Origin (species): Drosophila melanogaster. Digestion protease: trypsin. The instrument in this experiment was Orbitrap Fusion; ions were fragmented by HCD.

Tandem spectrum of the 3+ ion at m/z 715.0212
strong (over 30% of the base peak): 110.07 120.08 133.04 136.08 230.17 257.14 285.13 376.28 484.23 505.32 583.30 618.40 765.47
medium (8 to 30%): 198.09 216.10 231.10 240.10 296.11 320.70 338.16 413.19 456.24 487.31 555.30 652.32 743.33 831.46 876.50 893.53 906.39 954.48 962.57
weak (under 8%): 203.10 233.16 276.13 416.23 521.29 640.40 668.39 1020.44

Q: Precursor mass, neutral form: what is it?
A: Neutral mass: 2142.042 Da; formula: (m/z − 1.00728) × 3.

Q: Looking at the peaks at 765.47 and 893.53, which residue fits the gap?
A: Subtraction gives 128.06, which matches the residue mass of glutamine (Q) (128.06).

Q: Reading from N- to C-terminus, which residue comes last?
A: K = lysine.

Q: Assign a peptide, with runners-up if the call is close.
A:
1. HFAGAVC(cam)YNTEQFIEK(tmt), probability 0.99

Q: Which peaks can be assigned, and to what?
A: 505.32 -> y2 | 136.08 -> Y immonium | 376.28 -> y1 | 618.40 -> y3 | 110.07 -> H immonium | 230.17 -> whole tag | 120.08 -> F immonium | 583.30 -> b6 | 285.13 -> b2 | 484.23 -> b5 | 765.47 -> y4 | 257.14 -> a2 | 133.04 -> C(cam) immonium | 743.33 -> b7 | 555.30 -> a6 | 338.16 -> b3-H2O | 893.53 -> y5 | 487.31 -> y2-H2O | 876.50 -> y5-NH3 | 456.24 -> a5 | 198.09 -> internal NT-H2O | 231.10 -> internal TE | 906.39 -> b8 | 413.19 -> b4 | 216.10 -> internal NT | 203.10 -> internal TE-CO | 276.13 -> internal QF | 1020.44 -> b9

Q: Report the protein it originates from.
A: Myosin heavy chain 95F (jar, Q01989), residues 581 to 596.

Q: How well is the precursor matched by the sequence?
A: The calculated m/z is 715.0208, so the error is +0.5 ppm.

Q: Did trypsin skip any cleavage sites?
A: No.

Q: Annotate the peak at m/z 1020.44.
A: That peak, m/z 1020.44, is b9: the first 9 residues (HFAGAVCYN), charge 1+.